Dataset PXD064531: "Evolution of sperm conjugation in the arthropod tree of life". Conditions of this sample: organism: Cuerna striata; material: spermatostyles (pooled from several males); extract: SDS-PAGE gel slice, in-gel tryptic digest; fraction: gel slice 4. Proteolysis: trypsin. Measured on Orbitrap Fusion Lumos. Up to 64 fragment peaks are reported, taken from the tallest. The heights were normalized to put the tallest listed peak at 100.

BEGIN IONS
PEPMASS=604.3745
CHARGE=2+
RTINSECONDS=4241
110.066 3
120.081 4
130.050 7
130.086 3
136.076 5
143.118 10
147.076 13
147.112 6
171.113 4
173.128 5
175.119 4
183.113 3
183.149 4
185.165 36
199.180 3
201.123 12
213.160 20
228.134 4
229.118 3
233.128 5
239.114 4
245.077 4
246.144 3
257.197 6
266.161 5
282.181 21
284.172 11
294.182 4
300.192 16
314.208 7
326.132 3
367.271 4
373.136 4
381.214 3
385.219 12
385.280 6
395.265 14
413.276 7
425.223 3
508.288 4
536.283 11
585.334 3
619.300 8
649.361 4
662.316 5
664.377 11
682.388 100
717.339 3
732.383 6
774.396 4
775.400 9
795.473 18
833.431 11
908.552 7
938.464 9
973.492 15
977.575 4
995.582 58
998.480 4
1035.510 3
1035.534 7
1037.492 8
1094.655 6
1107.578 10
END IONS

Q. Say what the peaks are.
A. 130.086 -> y1-NH3, 147.112 -> y1, 173.128 -> SL-CO internal, 183.113 -> SL-H2O internal, 185.165 -> a2, 201.123 -> SL internal, 213.160 -> b2, 239.114 -> TH internal, 266.161 -> y2-H2O, 282.181 -> b3-H2O, 284.172 -> y2, 300.192 -> b3, 314.208 -> SLI internal, 385.219 -> y3, 385.280 -> a4, 395.265 -> b4-H2O, 413.276 -> b4, 536.283 -> PSITH internal, 585.334 -> y5, 664.377 -> y6-H2O, 682.388 -> y6, 795.473 -> y7, 908.552 -> y8, 977.575 -> y9-H2O, 995.582 -> y9, 1094.655 -> y10

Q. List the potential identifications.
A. IVSLIPSITHK (99%)
Further peaks fit a co-eluting peptide: GLGM(+15.99)TLGHMFK, 2+, precursor 604.30. Ions: 171.113 -> b2, 228.134 -> b3, 294.182 -> y2, 425.223 -> y3, 619.300 -> y5, 732.383 -> y6, 833.431 -> y7, 1037.492 -> y9